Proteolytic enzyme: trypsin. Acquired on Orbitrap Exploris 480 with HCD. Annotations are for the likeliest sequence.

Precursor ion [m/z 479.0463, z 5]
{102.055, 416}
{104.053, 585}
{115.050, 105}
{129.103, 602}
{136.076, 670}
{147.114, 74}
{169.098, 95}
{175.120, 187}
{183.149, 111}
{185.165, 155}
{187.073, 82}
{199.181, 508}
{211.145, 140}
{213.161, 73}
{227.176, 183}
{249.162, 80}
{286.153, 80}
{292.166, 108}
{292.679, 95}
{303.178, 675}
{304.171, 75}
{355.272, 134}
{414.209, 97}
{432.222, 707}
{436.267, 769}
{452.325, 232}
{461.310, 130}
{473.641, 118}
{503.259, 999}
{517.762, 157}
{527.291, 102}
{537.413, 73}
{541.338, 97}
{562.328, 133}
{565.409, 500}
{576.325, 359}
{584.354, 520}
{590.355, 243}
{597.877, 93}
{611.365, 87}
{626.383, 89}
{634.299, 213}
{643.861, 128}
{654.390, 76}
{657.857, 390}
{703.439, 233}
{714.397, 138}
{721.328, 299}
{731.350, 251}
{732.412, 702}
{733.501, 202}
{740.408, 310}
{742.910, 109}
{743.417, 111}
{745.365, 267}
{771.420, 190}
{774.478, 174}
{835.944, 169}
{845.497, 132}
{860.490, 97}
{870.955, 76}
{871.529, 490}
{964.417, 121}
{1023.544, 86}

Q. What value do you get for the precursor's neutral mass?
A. The calculation (m/z − 1.00728) × 5 returns 2390.195 Da.

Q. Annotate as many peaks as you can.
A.
102.055 imm. E
104.053 imm. M
136.076 imm. Y
175.120 y1
286.153 y3-NH3
292.166 b2
303.178 y3
414.209 y4-H2O
432.222 y4
503.259 y5
576.325 b10(2+)
634.299 y6
657.857 b11(2+)
714.397 b12(2+)
721.328 y7
742.910 b13(2+)
743.417 b13(2+)+i
771.420 b14(2+)
835.944 b15(2+)
964.417 y10

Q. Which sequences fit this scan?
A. KYPHKPIMGVYLGGESMAEGAR
Probability: 0.99
Further peaks fit a co-eluting peptide: KILPIPAIEVSKK/3 at m/z 479.31, with y1 147.114, b3 355.272, b4 452.325, y4 461.310, b5 565.409, y5 590.355, y6 703.439, b7 733.501, y7 774.478, y8 871.529